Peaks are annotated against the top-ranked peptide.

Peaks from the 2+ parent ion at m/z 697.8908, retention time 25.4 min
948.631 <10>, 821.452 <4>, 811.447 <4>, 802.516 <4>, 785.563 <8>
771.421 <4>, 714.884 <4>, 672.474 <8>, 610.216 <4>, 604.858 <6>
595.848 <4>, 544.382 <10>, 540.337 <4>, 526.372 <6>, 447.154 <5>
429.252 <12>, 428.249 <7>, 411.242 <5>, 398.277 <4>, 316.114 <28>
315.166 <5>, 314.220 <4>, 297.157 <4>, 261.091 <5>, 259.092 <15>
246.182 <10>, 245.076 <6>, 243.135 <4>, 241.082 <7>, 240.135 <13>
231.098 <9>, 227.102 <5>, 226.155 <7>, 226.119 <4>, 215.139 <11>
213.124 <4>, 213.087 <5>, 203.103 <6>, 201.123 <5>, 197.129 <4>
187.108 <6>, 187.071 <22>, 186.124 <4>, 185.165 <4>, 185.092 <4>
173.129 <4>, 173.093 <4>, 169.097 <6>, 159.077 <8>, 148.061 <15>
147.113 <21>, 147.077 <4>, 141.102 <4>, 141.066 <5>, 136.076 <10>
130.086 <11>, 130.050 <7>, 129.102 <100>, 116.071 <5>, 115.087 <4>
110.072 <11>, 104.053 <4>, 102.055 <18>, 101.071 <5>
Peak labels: y1 (147.113), y2 (246.182), y5 (544.382), y6 (672.474), y7 (785.563), y8 (948.631), y9²⁺ (540.337), y10²⁺ (604.858), b2 (187.071), b3 (316.114), b4 (447.154), b5 (610.216), y1-H2O (129.102), y1-NH3 (130.086), y10-H2O²⁺ (595.848), a2 (159.077), internal-KGK (314.220), internal-GKLV (398.277), E immonium (102.055), M immonium (104.053), Y immonium (136.076)
Proposed peptides:
- ADEMYLKGKLVK (0.99)
Theoretical neutral mass: 1393.7639 Da | Intensity explained: 54% | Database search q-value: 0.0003 | Order taken from the database: A1-D2, G8-L10

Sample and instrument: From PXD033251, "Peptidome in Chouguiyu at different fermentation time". The sample material stems from Siniperca chuatsi. Experimental condition: material: fermented fish (Chouguiyu); treatment: spontaneous fermentation; time: 8 days fermentation; extract: peptide extract (0.01 M HCl, ethanol deproteinised). Undigested sample; no protease applied. Fragmentation was carried out by HCD, with Q Exactive HF as the instrument.